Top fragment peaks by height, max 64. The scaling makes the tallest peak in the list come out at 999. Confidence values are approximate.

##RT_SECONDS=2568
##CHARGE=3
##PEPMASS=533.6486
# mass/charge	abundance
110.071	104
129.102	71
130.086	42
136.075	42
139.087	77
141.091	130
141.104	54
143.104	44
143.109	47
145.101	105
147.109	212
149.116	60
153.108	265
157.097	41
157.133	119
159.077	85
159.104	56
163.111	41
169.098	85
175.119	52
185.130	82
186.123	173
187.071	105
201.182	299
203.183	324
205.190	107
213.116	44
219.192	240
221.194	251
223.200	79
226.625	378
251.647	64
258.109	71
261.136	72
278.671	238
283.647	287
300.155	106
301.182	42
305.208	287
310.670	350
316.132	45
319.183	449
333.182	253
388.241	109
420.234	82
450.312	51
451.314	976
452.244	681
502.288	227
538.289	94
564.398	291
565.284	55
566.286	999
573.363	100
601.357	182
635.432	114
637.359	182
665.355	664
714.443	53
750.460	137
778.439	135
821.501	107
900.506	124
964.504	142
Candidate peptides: {"[+304.2054]-M[+15.9949]NVLADALK[+304.2054]": "very high"}
Formula: C56[13C]14H123N17[15N]2O20S
Calculated monoisotopic mass: 1597.9323 Da
Precursor mass error: -5.2 ppm
Intensity explained: 47%
Bond coverage: 8 of 8
Neutral mass: 1597.924 Da
Assignments:
m/z 451.314: y(1)
m/z 564.398: y(2)
m/z 635.432: y(3)
m/z 750.460: y(4)
m/z 821.501: y(5)
m/z 452.244: b(1)
m/z 566.286: b(2)
m/z 665.355: b(3)
m/z 778.439: b(4)
m/z 964.504: b(6)
m/z 502.288: b(2)-CH4SO
m/z 601.357: b(3)-CH4SO
m/z 714.443: b(4)-CH4SO
m/z 900.506: b(6)-CH4SO
m/z 538.289: a(2)
m/z 637.359: a(3)
m/z 300.155: internal LAD
m/z 305.208: cleaved tag

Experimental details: The origin of the sample is Capra hircus. The sample: strain: Anhui white goat; material: ovary; itraq mix: prepubertal and pubertal ovaries. Digestion enzyme: trypsin. Recorded on Q Exactive HF.